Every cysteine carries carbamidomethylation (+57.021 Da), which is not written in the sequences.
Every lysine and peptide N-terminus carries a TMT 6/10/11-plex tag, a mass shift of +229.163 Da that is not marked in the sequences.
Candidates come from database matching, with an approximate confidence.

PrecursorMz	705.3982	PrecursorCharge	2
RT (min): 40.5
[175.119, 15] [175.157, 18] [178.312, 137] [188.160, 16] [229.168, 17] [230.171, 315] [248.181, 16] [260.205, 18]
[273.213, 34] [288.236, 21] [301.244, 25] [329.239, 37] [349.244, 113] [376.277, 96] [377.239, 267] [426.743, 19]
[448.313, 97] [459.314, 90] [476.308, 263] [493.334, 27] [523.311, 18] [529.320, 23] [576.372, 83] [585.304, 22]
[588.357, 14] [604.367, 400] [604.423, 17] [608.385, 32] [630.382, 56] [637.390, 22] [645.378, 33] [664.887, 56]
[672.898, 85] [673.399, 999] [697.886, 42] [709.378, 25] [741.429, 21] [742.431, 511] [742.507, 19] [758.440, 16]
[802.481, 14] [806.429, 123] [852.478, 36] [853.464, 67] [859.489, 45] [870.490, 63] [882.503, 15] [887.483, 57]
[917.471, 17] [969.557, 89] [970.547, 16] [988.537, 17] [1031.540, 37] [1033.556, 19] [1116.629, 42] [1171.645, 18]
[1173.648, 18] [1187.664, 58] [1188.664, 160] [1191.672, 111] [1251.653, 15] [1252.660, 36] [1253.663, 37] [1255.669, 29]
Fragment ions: {"whole tag": 230.17, "a1": 349.24, "y1": 376.28, "b1": 377.24, "a2": 448.31, "y2-CH4SO": 459.31, "b2": 476.31, "y2": 523.31, "a3": 576.37, "y3-CH4SO": 588.36, "b3": 604.37, "y4-CH4SO": 645.38, "parent-CH4SO²⁺": 673.40, "y4": 709.38, "y5-CH4SO": 742.43, "b5": 758.44, "y5": 806.43, "a6": 859.49, "y6-CH4SO": 870.49, "b6": 887.48, "y7-CH4SO": 969.56, "y7": 1033.56}
Best hit: FVQPGEM[+15.9949]K
Reliability: 99%
Other possibilities: none close
Molecular formula: C58[13C]8H106N12[15N]2O17S
Precursor mass error: +2.0 ppm
Observed mass: 1408.782 Da

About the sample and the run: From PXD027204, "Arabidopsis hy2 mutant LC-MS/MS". Taxonomy: Arabidopsis thaliana. The sample: strain: Col-4; material: seedlings; genotype: wild type; medium: half-strength Murashige and Skoog, 1% sucrose, agar; fraction: 5. The digesting enzyme was trypsin. Instrument: Orbitrap Fusion Lumos (fragmentation by HCD).